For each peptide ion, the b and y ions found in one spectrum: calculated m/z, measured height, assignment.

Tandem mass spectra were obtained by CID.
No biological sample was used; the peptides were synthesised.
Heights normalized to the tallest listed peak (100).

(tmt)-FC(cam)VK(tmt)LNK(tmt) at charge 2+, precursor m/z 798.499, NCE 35
376.276 / 53 y1
377.239 / 37 b1
480.834 / 11 y4(2+)
490.319 / 55 y2
497.301 / 13 b4(2+)
530.368 / 12 y5(2+)
537.269 / 49 b2
553.843 / 13 b5(2+)
603.403 / 71 y3
610.383 / 100 y6(2+)
636.338 / 36 b3
960.661 / 81 y4
993.596 / 78 b4
1059.729 / 39 y5
1106.680 / 52 b5
1219.760 / 76 y6
1220.723 / 82 b6

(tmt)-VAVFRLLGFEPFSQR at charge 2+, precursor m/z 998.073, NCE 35
303.178 / 1 y2
329.239 / 5 b1
400.276 / 7 b2
499.344 / 10 b3
537.278 / 1 y4
543.355 / 3 b8(2+)
597.319 / 1 y10(2+)
616.889 / 12 b9(2+)
634.331 / 85 y5
646.413 / 6 b4
675.370 / 4 y11(2+)
681.411 / 5 b10(2+)
729.937 / 2 b11(2+)
748.904 / 3 y12(2+)
763.373 / 7 y6
798.438 / 7 y13(2+)
802.514 / 9 b5
803.471 / 7 b12(2+)
833.957 / 9 y14(2+)
846.987 / 4 b13(2+)
910.442 / 20 y7
915.598 / 8 b6
967.463 / 29 y8
1028.682 / 13 b7
1080.547 / 8 y9
1085.703 / 6 b8
1193.631 / 13 y10
1232.772 / 12 b9
1349.732 / 2 y11
1361.814 / 100 b10
1496.801 / 1 y12
1595.869 / 1 y13
1605.935 / 5 b12
1692.968 / 4 b13
1821.026 / 20 b14

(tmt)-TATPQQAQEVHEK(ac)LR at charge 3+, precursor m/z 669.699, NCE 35
288.203 / 4 y2
331.218 / 4 b1
362.709 / 18 y5(2+)
402.255 / 10 b2
412.243 / 9 y6(2+)
458.309 / 24 y3
476.764 / 3 y7(2+)
503.303 / 100 b3
540.793 / 5 y8(2+)
576.312 / 18 y9(2+)
587.351 / 51 y4
640.341 / 5 y10(2+)
710.873 / 18 b11(2+)
724.410 / 91 y5
728.414 / 42 b5
752.897 / 18 y12(2+)
775.394 / 20 b12(2+)
803.421 / 3 y13(2+)
823.478 / 48 y6
838.939 / 5 y14(2+)
856.473 / 28 b6
860.447 / 23 b13(2+)
916.989 / 25 b14(2+)
927.510 / 31 b7
952.521 / 46 y7
1055.568 / 6 b8
1080.580 / 33 y8
1151.617 / 22 y9
1184.611 / 10 b9
1279.675 / 5 y10
1283.679 / 15 b10

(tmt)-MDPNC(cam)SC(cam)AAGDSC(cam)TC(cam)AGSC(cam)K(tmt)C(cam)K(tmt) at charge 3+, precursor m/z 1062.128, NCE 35
361.211 / 5 b1
376.276 / 6 y1
476.238 / 54 b2
527.301 / 2 y4(2+)
536.306 / 7 y2
570.817 / 6 y5(2+)
573.290 / 2 b3
599.328 / 7 y6(2+)
634.846 / 6 y7(2+)
687.333 / 6 b4
714.862 / 5 y8(2+)
765.386 / 7 y9(2+)
845.401 / 5 y10(2+)
847.364 / 5 b5
888.917 / 87 y11(2+)
893.564 / 6 y3
934.396 / 9 b6
946.430 / 5 y12(2+)
974.941 / 22 y13(2+)
1010.460 / 26 y14(2+)
1045.978 / 11 y15(2+)
1053.595 / 11 y4
1094.427 / 4 b7
1125.994 / 9 y16(2+)
1140.627 / 6 y5
1165.464 / 9 b8
1169.510 / 10 y17(2+)
1197.648 / 14 y6
1236.501 / 12 b9
1249.525 / 9 y18(2+)
1268.686 / 9 y7
1293.522 / 4 b10
1306.546 / 5 y19(2+)
1325.038 / 4 b20(2+)
1355.073 / 100 y20(2+)
1405.054 / 5 b21(2+)
1408.549 / 31 b11
1412.586 / 10 y21(2+)
1428.716 / 5 y8
1495.581 / 3 b12
1529.764 / 5 y9
1655.612 / 1 b13
1689.795 / 2 y10
1776.827 / 9 y11
1948.875 / 5 y13
1987.727 / 1 b16

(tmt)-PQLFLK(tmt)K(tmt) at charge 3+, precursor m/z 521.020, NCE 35
327.223 / 1 b1
367.270 / 23 y2(2+)
376.276 / 59 y1
423.812 / 42 y3(2+)
455.282 / 33 b2
497.347 / 100 y4(2+)
553.889 / 65 y5(2+)
568.366 / 32 b3
593.392 / 51 b6(2+)
617.918 / 32 y6(2+)
715.434 / 24 b4
733.534 / 19 y2
828.518 / 12 b5
846.618 / 14 y3
993.686 / 8 y4
1106.770 / 5 y5
1234.829 / 2 y6

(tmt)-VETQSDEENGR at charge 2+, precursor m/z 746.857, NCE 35
329.239 / 16 b1
346.183 / 16 y3
458.281 / 25 b2
467.697 / 1 y8(2+)
475.226 / 21 y4
559.329 / 11 b3
604.269 / 100 y5
687.387 / 19 b4
719.295 / 6 y6
774.419 / 7 b5
806.328 / 11 y7
889.446 / 96 b6
934.386 / 5 y8
1018.489 / 26 b7
1035.434 / 28 y9
1147.532 / 23 b8
1164.476 / 22 y10
1261.575 / 8 b9
1318.596 / 7 b10

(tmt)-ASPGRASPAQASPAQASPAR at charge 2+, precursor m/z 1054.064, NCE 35
301.207 / 3 b1
343.209 / 4 y3
388.239 / 11 b2
478.251 / 4 y10(2+)
501.278 / 5 y5
542.281 / 3 y11(2+)
542.314 / 3 b4
612.338 / 2 b11(2+)
629.337 / 2 y6
655.854 / 11 b12(2+)
669.842 / 4 y14(2+)
698.415 / 16 b5
700.374 / 4 y7
704.381 / 3 b13(2+)
739.899 / 7 b14(2+)
769.452 / 10 b6
783.411 / 3 y16(2+)
797.426 / 19 y8
803.929 / 21 b15(2+)
811.922 / 2 y17(2+)
839.447 / 29 b16(2+)
856.484 / 14 b7
860.448 / 30 y18(2+)
882.963 / 37 b17(2+)
884.458 / 21 y9
903.964 / 16 y19(2+)
931.490 / 5 b18(2+)
955.496 / 15 y10
967.008 / 34 b19(2+)
1024.574 / 100 b9
1083.554 / 11 y11
1152.632 / 12 b10
1154.591 / 3 y12
1223.669 / 11 b11
1251.644 / 40 y13
1310.701 / 32 b12
1338.676 / 29 y14
1409.713 / 33 y15
1478.791 / 8 b14
1565.814 / 3 y16
1606.850 / 9 b15
1677.887 / 14 b16
1764.919 / 13 b17
1861.972 / 2 b18
1933.009 / 16 b19

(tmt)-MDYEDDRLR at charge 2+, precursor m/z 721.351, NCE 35
288.203 / 16 y2
361.211 / 11 b1
444.304 / 63 y3
476.238 / 100 b2
483.736 / 11 y7(2+)
541.249 / 58 y8(2+)
559.331 / 42 y4
634.295 / 42 b8(2+)
639.301 / 5 b3
674.358 / 21 y5
768.344 / 37 b4
883.370 / 100 b5
966.464 / 68 y7
998.397 / 95 b6
1081.491 / 5 y8
1267.583 / 21 b8

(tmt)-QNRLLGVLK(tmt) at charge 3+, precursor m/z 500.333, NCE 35
314.690 / 35 b3(2+)
358.229 / 13 b1
371.232 / 9 b4(2+)
376.276 / 52 y1
427.774 / 17 b5(2+)
436.313 / 4 y6(2+)
456.285 / 30 b6(2+)
472.272 / 22 b2
489.360 / 100 y2
505.819 / 13 b7(2+)
514.363 / 9 y7(2+)
562.361 / 30 b8(2+)
571.385 / 52 y8(2+)
588.428 / 17 y3
628.373 / 9 b3
645.450 / 57 y4
758.534 / 17 y5
871.618 / 13 y6
1010.631 / 9 b7

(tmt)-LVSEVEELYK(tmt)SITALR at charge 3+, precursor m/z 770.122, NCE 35
230.648 / 44 y4(2+)
288.203 / 3 y2
343.254 / 47 b1
359.240 / 6 y3
442.323 / 19 b2
460.288 / 11 y4
509.335 / 11 y7(2+)
529.355 / 8 b3
573.372 / 8 y5
590.866 / 17 y8(2+)
647.408 / 89 y9(2+)
658.397 / 42 b4
660.404 / 28 y6
711.930 / 36 y10(2+)
757.466 / 22 b5
776.451 / 6 y11(2+)
824.982 / 36 b10(2+)
825.985 / 50 y12(2+)
868.498 / 28 b11(2+)
886.508 / 25 b6
890.506 / 11 y13(2+)
925.040 / 28 b12(2+)
934.022 / 67 y14(2+)
975.564 / 31 b13(2+)
983.557 / 100 y15(2+)
1011.082 / 3 b14(2+)
1015.551 / 25 b7
1017.662 / 17 y7
1067.624 / 44 b15(2+)
1128.635 / 11 b8
1180.725 / 11 y8
1291.698 / 6 b9
1293.809 / 6 y9
1551.894 / 3 y11

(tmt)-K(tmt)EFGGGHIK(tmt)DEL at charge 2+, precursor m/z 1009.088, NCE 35
376.171 / 1 y3
586.335 / 3 b7(2+)
587.428 / 4 b1
651.356 / 1 y10(2+)
715.878 / 1 y11(2+)
716.471 / 6 b2
733.429 / 9 y4
821.506 / 16 b9(2+)
846.513 / 5 y5
863.539 / 5 b3
879.019 / 100 b10(2+)
920.561 / 4 b4
943.541 / 19 b11(2+)
977.582 / 3 b5
983.572 / 2 y6
1034.604 / 2 b6
1040.594 / 2 y7
1097.615 / 2 y8
1154.637 / 4 y9
1171.662 / 6 b7
1284.746 / 7 b8
1301.705 / 7 y10
1430.748 / 3 y11